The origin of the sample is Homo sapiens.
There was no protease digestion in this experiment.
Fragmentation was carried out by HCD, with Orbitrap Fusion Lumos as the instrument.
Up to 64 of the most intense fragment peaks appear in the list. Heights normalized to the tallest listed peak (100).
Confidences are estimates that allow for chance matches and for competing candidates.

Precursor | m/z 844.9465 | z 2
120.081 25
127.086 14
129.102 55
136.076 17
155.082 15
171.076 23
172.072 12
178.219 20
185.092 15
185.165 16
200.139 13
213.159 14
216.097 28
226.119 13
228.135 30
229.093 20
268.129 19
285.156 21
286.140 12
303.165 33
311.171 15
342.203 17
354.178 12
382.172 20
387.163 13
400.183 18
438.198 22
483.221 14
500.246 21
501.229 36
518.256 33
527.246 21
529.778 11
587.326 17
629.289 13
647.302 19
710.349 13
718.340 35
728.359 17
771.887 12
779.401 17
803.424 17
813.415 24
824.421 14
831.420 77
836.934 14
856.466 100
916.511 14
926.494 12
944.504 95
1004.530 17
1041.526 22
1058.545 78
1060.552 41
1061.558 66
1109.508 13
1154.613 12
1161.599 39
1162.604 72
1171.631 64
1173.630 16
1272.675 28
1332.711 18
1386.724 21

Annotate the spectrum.
303.165 (b3) | 518.256 (b5) | 647.302 (b6) | 718.340 (b7) | 831.420 (b8) | 944.504 (b9) | 1058.545 (b10) | 529.778 (b10^2+) | 1171.631 (b11) | 1272.675 (b12) | 1386.724 (b13) | 779.401 (b15^2+) | 400.183 (y4-17) | 728.359 (y7-17) | 285.156 (b3-18) | 286.140 (b3-17) | 500.246 (b5-18) | 501.229 (b5-17) | 629.289 (b6-18) | 813.415 (b8-18) | 926.494 (b9-18) | 1041.526 (b10-17) | 1154.613 (b11-17) | 803.424 (a8) | 916.511 (a9) | 172.072 (int NG) | 200.139 (int LN-28) | 216.097 (int SQ) | 228.135 (int LN) | 229.093 (int NN) | 387.163 (int TNNG)

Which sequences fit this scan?
#1 KSSQSEALLNITNNGI (prob. 0.99)